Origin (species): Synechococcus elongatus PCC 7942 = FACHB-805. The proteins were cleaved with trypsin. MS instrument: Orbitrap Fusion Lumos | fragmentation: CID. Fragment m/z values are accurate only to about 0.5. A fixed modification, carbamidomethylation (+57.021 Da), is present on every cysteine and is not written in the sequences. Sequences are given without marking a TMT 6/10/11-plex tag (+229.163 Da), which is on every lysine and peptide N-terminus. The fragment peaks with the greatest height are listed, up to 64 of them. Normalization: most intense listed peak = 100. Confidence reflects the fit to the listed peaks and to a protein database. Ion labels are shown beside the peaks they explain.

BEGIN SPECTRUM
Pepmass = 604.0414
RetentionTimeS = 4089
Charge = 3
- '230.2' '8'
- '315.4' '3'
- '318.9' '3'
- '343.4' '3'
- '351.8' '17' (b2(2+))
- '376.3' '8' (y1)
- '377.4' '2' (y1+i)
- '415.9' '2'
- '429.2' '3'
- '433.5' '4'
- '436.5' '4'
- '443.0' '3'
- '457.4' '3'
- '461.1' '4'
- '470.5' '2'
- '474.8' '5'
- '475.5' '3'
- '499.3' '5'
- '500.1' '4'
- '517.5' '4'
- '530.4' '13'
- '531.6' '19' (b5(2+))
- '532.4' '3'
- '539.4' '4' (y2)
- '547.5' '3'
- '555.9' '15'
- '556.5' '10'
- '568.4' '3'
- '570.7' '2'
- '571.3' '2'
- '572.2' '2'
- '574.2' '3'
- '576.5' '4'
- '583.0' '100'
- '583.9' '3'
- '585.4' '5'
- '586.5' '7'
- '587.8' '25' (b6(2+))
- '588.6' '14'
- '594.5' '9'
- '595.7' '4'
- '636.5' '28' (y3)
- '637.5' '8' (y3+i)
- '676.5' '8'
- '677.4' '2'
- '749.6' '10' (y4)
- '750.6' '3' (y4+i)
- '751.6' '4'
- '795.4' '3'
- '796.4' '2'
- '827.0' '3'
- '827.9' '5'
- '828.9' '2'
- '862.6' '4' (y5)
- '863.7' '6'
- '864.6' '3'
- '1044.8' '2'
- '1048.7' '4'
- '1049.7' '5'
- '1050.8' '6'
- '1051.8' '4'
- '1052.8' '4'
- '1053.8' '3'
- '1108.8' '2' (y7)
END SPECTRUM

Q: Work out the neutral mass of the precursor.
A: Take the m/z, subtract 1.00728, multiply what remains by 3, and you get 1809.102 Da.

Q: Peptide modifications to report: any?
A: Yes, it is modified: oxidation on M3.

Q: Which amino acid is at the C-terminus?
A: That is lysine (K).

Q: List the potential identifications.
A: KDM[+15.9949]VILPYK
Estimated confidence: 0.99

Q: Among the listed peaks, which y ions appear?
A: y1, y2, y3, y4, y5 and y7.